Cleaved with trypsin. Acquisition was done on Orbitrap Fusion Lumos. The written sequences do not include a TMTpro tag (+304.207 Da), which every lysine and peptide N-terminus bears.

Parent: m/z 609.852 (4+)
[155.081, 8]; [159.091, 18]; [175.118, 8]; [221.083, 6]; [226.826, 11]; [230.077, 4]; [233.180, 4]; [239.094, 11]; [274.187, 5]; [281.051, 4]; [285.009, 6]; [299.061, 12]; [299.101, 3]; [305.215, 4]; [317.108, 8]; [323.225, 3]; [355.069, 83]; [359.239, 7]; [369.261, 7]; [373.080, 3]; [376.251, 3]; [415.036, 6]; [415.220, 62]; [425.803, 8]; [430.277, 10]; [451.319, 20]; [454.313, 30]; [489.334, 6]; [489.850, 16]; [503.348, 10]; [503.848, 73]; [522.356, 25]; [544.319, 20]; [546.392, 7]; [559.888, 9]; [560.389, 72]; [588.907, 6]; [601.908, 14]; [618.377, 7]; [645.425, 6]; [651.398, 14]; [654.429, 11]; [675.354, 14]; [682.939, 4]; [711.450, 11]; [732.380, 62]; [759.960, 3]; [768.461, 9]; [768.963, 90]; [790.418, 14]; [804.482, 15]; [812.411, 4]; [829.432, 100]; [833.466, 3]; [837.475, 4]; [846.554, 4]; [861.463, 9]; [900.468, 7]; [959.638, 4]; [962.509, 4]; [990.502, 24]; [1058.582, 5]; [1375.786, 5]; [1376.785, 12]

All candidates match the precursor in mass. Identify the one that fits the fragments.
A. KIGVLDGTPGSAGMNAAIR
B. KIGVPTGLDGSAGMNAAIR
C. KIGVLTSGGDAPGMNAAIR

Select C (KIGVLTSGGDAPGMNAAIR). Compare the matched b and y ions: 11 for A, 10 for B and 19 for C.

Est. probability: 99%
Fragment annotation:
155.08  int(PG)
175.12  y1+
230.08  int(GGD)
305.22  tag ion
317.11  int(SGGD)
359.24  y3+
369.26  b1++
415.22  y8++
425.80  b2++
430.28  y4+
454.31  b3++
503.85  b4++
544.32  y5+
560.39  b5++
601.91  b6-H2O++
645.43  b7-H2O++
654.43  b7++
675.35  y6+
682.94  b8++
711.45  b9++
732.38  y7+
759.96  b10-H2O++
768.96  b10++
804.48  b11++
812.41  y8-NH3+
829.43  y8+
900.47  y9+
Probable second peptide in the scan: ALEGDAEWEAK (3+, m/z 609.66): y1+ 451.32, b2+ 489.33, y2+ 522.36, b3+ 618.38, y3+ 651.40, y4+ 837.48, b6+ 861.46, b7+ 990.50